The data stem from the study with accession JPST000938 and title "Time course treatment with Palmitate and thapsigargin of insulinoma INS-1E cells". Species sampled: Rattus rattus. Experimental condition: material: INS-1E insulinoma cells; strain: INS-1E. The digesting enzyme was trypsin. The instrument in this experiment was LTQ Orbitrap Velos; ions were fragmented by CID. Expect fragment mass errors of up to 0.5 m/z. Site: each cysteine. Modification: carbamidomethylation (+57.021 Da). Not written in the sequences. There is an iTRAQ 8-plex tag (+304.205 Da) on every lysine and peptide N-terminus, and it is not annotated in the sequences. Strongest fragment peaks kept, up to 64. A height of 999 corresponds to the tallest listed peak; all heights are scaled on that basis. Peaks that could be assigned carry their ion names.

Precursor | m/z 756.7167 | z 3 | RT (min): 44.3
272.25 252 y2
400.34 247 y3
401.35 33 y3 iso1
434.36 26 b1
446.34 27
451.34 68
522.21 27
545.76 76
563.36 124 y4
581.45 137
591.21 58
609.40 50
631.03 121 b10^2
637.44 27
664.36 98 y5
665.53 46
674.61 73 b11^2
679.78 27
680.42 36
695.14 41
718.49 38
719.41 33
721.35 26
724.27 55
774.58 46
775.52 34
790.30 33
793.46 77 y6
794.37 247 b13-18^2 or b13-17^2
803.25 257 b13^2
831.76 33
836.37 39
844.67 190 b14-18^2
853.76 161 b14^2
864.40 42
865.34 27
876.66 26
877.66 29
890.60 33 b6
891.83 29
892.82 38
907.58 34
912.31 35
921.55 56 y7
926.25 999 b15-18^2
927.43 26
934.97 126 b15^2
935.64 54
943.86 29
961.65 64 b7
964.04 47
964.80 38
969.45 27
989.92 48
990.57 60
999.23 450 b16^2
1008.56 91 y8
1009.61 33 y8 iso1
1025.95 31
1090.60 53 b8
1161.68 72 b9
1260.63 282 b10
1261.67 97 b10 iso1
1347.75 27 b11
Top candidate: ELNAASAEAVSQETYQPR
Certainty: 99%
Formula: C89[13C]7H154N27[15N]O35 | Residues the ladder does not order: L2-S6, P17-R18